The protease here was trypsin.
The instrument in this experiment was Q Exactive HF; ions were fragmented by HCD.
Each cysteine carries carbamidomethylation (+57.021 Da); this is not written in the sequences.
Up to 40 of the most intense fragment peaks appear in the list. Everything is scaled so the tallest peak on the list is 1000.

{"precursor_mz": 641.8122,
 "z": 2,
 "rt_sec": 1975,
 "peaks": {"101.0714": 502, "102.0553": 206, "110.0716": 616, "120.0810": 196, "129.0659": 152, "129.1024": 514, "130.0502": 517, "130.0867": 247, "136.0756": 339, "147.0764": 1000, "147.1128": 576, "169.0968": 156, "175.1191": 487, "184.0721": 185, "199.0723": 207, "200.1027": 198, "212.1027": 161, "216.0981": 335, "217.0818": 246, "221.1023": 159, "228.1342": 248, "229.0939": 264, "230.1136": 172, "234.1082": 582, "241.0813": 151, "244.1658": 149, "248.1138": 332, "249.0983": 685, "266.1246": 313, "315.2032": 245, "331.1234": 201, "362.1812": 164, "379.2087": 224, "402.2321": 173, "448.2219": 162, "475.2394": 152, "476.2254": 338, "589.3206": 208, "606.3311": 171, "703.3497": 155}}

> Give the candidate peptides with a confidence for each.
QHLNLNTNNSQ [high]

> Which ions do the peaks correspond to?
ion	m/z
y1	147.08
y2	234.11
b2	266.12
b3	379.21
b5	606.33
y1-H2O	129.07
y1-NH3	130.05
y2-H2O	216.10
y2-NH3	217.08
y3-NH3	331.12
b2-H2O	248.11
b2-NH3	249.10
b3-NH3	362.18
b4-H2O	475.24
b4-NH3	476.23
b6-NH3	703.35
a1	101.07
internal LN	228.13
internal NN	229.09
immonium H	110.07

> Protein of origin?
Uncharacterized protein B0416.7 (B0416.7, Q11074, Caenorhabditis elegans), residues 122 to 132.

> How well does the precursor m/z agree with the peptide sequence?
That is an error of +2.9 ppm, since the calculated m/z is 641.8104.

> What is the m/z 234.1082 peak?
The peak at m/z 234.1082 belongs to y2, i.e. the last 2 residues (SQ), charge 1+.

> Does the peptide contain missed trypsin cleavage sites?
No, none.